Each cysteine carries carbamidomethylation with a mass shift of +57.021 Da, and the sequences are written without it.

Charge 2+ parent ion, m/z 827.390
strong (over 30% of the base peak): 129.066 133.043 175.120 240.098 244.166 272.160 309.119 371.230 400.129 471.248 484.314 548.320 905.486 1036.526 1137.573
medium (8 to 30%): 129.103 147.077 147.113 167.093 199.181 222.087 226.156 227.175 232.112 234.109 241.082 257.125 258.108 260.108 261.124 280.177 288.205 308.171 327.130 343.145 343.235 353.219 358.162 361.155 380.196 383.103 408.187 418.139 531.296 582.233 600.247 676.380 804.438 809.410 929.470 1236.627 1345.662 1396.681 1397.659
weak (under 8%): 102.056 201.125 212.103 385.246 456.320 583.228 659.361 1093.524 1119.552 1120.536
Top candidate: EQCVTMTQQPYIR
Assignment confidence: near certain
PTMs: only the fixed ones; Molecular formula: C69H112N20O23S2; Theoretical neutral mass: 1652.7651 Da; Matched intensity: 55%; Order not shown by the fragments: E1-Q2, P10-Y11
Assignments:
a1	102.056
imm. C(cam)	133.043
y1	175.120
int VT	201.125
int CV-CO	232.112
b2-H2O	240.098
b2-NH3	241.082
int QQ	257.125
b2	258.108
int CV	260.108
int PY	261.124
y2	288.205
int CVT-H2O	343.145
int CVT	361.155
b3-H2O	400.129
b3	418.139
y4-NH3	531.296
y4	548.320
b5-H2O	600.247
y5-NH3	659.361
y5	676.380
y6	804.438
y7	905.486
y8	1036.526
y9-H2O	1119.552
y9-NH3	1120.536
y9	1137.573
y11	1396.681

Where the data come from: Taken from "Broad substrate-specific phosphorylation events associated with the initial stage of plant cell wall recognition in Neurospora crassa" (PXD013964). Sample species: Neurospora crassa. Sample details: strain: FGSC 2489; genotype: wild type; medium: Vogel's salts, pre-grown on 2% sucrose; treatment: D-galacturonic acid + L-rhamnose; dose: 1 mM each; time: 2 minute. The enzyme used for digestion was trypsin. Instrument = Q Exactive.